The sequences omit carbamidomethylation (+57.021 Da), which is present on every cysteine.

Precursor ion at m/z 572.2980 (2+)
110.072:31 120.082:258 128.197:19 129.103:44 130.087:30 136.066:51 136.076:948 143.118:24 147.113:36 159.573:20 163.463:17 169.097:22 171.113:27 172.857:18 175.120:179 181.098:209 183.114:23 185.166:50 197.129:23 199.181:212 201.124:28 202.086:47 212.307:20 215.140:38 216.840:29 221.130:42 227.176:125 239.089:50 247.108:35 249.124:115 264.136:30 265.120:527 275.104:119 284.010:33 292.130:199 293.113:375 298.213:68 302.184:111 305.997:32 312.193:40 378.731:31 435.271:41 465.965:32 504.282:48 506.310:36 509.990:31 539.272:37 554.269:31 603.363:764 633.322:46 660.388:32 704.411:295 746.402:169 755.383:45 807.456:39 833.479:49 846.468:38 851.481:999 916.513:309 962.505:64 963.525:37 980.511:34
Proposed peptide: YQ(+0.98)FTPAFLR, 99%
Mods: deamidation on Q2; Formula: C56H78N12O14; Error: +4.7 ppm; Share of listed intensity explained: 66%; Backbone bonds with an ion: 7 of 8; Neutral mass: 1142.581 Da
Interpreted peaks:
  851.481 y(7)
  136.076 Imm-Y
  603.363 y(5)
  265.120 a(2)
  293.113 b(2)
  704.411 y(6)
  120.082 Imm-F
  175.120 y(1)
  275.104 b(2)-H2O
  249.124 int FT
  302.184 y(5)++
  962.505 y(8)-H2O
  833.479 y(7)-H2O
  221.130 int FT-CO
  435.271 y(3)
  506.310 y(4)
  980.511 y(8)
  169.097 int PA

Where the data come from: The biological source of the sample is Homo sapiens. The proteins underwent trypsin digestion. Fragmentation was done with HCD.